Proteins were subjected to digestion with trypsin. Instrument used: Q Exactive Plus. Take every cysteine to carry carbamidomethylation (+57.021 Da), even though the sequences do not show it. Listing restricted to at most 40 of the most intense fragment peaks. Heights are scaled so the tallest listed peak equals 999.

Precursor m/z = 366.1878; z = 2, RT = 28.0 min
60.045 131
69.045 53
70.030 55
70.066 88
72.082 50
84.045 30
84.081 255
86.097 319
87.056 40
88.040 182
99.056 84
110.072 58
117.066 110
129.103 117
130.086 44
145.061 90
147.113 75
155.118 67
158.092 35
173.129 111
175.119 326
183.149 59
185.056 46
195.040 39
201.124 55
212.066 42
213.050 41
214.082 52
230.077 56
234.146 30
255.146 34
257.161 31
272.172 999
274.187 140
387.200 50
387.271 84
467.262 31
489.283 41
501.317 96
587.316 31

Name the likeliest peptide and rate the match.
GSSLDPR (prob. 0.90)

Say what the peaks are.
175.12  y1 +R
272.17  y2 +P
387.20  y3 +D
587.32  y5 +SL
145.06  b2 +GS
158.09  y1-NH3
255.15  y2-NH3
214.08  b3-H2O
117.07  a2
173.13  int. SL-CO
201.12  int. SL
60.05  S immonium
70.07  P immonium
86.10  L/I immonium
88.04  D immonium

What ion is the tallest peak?
The ion y2 gives the peak at m/z 272.172; it corresponds to the last 2 residues (PR), charge 1+.

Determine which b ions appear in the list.
b2.